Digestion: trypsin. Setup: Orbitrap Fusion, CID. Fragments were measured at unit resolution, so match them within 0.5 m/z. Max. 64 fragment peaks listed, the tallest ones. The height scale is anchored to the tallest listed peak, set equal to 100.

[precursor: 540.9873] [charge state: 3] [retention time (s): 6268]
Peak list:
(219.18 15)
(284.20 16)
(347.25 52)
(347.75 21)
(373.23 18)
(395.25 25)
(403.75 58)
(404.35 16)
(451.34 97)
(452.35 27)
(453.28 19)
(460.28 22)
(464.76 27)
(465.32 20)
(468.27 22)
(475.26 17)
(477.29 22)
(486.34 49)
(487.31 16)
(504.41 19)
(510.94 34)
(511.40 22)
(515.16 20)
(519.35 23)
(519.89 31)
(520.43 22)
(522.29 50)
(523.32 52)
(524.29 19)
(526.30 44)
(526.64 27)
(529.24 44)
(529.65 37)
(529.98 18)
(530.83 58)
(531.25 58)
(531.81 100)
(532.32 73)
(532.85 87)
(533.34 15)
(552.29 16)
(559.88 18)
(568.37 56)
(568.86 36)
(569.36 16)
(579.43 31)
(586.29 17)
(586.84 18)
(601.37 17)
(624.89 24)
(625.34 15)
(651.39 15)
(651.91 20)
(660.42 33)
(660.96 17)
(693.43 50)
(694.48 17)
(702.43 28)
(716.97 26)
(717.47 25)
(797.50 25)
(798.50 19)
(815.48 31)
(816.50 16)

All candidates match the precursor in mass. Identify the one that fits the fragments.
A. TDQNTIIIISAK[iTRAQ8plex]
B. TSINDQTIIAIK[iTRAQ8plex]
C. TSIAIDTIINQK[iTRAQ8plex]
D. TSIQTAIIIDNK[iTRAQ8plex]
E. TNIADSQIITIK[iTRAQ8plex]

C. Ion types: b and y; matched: 5 for A, 4 for B, 16 for C, 4 for D and 2 for E.

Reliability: 99%
Peak identities: 284.20 [b_3-H2O+] | 347.25 [y_3++] | 373.23 [b_4+] | 403.75 [y_4++] | 451.34 [y_1+] | 452.35 [y_1+ 13C] | 464.76 [b_9++] | 486.34 [b_5+] | 487.31 [b_5+ 13C] | 510.94 [y_6++] | 522.29 [b_10++] | 568.37 [y_7++] | 579.43 [y_2+] | 601.37 [b_6+] | 624.89 [y_8++] | 660.42 [y_9++] | 693.43 [y_3+] | 694.48 [y_3+ 13C] | 702.43 [b_7+] | 716.97 [y_10++] | 797.50 [b_8-H2O+] | 815.48 [b_8+] | 816.50 [b_8+ 13C]